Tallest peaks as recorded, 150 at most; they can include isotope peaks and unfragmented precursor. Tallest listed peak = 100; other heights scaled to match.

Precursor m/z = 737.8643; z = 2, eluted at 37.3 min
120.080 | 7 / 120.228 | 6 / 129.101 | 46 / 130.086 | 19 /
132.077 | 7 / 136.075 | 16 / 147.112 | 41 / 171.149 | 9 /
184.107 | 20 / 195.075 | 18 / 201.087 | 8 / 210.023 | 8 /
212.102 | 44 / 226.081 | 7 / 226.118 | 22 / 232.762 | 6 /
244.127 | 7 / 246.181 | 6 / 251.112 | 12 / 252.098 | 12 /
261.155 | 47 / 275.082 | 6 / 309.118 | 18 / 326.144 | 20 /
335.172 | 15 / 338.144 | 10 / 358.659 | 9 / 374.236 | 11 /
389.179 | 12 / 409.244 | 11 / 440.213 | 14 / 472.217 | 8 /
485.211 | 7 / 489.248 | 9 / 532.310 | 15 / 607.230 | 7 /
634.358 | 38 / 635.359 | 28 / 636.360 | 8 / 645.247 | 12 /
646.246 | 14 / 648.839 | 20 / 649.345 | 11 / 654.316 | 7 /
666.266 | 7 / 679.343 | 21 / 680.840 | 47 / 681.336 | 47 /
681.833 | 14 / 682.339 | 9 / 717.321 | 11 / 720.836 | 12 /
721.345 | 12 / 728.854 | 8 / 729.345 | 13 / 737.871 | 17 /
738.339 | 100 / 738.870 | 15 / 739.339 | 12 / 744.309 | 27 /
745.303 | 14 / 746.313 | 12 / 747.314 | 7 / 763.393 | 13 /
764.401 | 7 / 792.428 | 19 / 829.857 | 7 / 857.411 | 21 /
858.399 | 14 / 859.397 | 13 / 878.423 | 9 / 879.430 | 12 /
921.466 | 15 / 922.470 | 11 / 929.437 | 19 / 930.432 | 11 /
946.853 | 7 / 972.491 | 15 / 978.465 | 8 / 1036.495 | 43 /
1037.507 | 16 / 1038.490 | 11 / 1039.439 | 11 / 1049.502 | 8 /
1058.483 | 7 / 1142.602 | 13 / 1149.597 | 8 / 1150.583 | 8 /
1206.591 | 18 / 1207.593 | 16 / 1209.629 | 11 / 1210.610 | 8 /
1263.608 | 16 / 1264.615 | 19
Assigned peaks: 147.112 = y1+ | 261.155 = y2+ | 374.236 = y3+ | 532.310 = y5+ | 679.343 = y6+ | 792.428 = y7+ | 921.466 = y8+ | 1036.495 = y9+ | 1149.597 = y10+ | 1206.591 = y11+ | 1263.608 = y12+ | 680.840 = y13++ | 212.102 = b2+ | 326.144 = b4+ | 129.101 = y1-H2O+ | 130.086 = y1-NH3+ | 244.127 = y2-NH3+ | 972.491 = y9-CH4SO+ | 1142.602 = y11-CH4SO+ | 648.839 = y13-CH4SO++ | 195.075 = b2-NH3+ | 251.112 = b3-H2O+ | 252.098 = b3-NH3+ | 309.118 = b4-NH3+ | 666.266 = b7-NH3+ | 1264.615 = b13-CH4SO+ | 184.107 = a2+ | 728.854 = precursor-H2O++ | 729.345 = precursor-NH3++ | 440.213 = PGGID internal | 649.345 = y13-CH4SO++ isotope | 681.336 = y13++ isotope | 681.833 = y13++ 2nd isotope | 682.339 = y13++ 3rd isotope | 922.470 = y8+ isotope | 1037.507 = y9+ isotope | 1207.593 = y11+ isotope
Possible sequences:
#1 NPGGIDEIM[Oxidation]SAINK: 0.99
PTMs: oxidation on M9 | Monoisotopic mass: 1473.7133 Da | Matched intensity: 50% | Protein: Glutamine synthetase (gln-3, Q9U307) | Position in protein: 268-281 | Observed mass: 1473.714 Da | Order taken from the database: S10-A11

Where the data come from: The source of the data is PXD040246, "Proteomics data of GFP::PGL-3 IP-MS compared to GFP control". The sample was prepared from Caenorhabditis elegans. Experimental condition: material: embryos; treatment: heat stress (26 °C); extract: GFP-Trap immunoprecipitation. The digestion used trypsin. Instrument and fragmentation method: Orbitrap Exploris 480, HCD.